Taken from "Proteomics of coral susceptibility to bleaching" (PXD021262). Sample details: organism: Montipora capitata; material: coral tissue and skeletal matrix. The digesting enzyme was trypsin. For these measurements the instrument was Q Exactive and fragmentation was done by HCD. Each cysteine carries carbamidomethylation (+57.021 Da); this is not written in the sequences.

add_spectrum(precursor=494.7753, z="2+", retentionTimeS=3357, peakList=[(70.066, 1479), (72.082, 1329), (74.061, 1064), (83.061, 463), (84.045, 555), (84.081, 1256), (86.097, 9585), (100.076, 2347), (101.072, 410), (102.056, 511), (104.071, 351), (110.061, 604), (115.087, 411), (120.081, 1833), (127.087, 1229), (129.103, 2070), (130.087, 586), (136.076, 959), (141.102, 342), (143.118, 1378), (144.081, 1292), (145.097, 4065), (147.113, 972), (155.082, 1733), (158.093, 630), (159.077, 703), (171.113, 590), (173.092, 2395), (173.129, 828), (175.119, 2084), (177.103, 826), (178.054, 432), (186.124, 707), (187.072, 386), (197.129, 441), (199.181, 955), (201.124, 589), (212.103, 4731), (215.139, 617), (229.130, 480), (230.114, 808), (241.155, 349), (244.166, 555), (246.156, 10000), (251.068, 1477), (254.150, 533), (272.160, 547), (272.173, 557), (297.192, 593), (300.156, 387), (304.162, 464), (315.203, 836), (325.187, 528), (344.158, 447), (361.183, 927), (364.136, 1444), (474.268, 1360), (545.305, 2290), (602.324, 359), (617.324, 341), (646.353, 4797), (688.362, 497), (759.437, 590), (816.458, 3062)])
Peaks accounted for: 246.156 y2 | 86.097 imm(L/I) | 646.353 y6 | 212.103 b3-18 | 145.097 a2 | 816.458 y8 | 173.092 b2 | 545.305 y5 | 175.119 y1 | 155.082 b2-18 | 143.118 int. GL-28 | 474.268 y4 | 74.061 imm(T) | 361.183 y3 | 230.114 b3 | 159.077 int. TG | 158.093 y1-17 | 215.139 int. LT | 171.113 int. GL | 759.437 y7 | 272.160 int. TGL | 254.150 int. TGL-18 | 325.187 b4-18 | 229.130 y2-17 | 344.158 y3-17 | 197.129 int. LT-18 | 300.156 int. ALD | 187.072 int. DA
Leading candidate: ATGLTALDAR (confidence 0.99)
Modifications: none; Chemical formula: C41H73N13O15; Calculated mass: 987.5349 Da; Mass error: +1.2 ppm; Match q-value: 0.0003